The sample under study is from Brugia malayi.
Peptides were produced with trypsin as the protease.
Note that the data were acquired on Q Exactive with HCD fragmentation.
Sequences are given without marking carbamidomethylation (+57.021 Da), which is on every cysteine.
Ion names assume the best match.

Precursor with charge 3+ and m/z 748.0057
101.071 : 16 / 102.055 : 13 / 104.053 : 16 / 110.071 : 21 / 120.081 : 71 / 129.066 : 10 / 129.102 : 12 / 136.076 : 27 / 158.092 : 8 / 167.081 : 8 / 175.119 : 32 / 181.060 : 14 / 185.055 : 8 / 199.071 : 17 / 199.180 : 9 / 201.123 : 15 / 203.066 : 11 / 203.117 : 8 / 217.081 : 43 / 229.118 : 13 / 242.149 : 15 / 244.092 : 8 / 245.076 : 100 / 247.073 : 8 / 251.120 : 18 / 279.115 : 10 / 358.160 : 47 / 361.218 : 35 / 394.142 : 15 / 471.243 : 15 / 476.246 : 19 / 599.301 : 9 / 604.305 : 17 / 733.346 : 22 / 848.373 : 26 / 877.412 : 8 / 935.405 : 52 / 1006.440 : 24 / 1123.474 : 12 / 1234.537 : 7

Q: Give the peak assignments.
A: 175.119 y1, 361.218 y3, 476.246 y4, 604.305 y5, 733.346 y6, 848.373 y7, 935.405 y8, 1006.440 y9, 245.076 b2, 358.160 b3, 471.243 b4, 599.301 b5, 877.412 b7, 1123.474 b9, 158.092 y1-NH3, 217.081 a2, 185.055 internal-SD-H2O, 201.123 internal-DL-CO, 203.066 internal-SD, 229.118 internal-DL, 242.149 internal-LQ, 244.092 internal-QD, 247.073 internal-MD, 251.120 internal-MF-CO, 279.115 internal-MF, 394.142 internal-FMD, 101.071 imm. Q, 102.055 imm. E, 104.053 imm. M, 120.081 imm. F

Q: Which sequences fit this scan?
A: DELLQMFMDLASDEQDSVR (99%)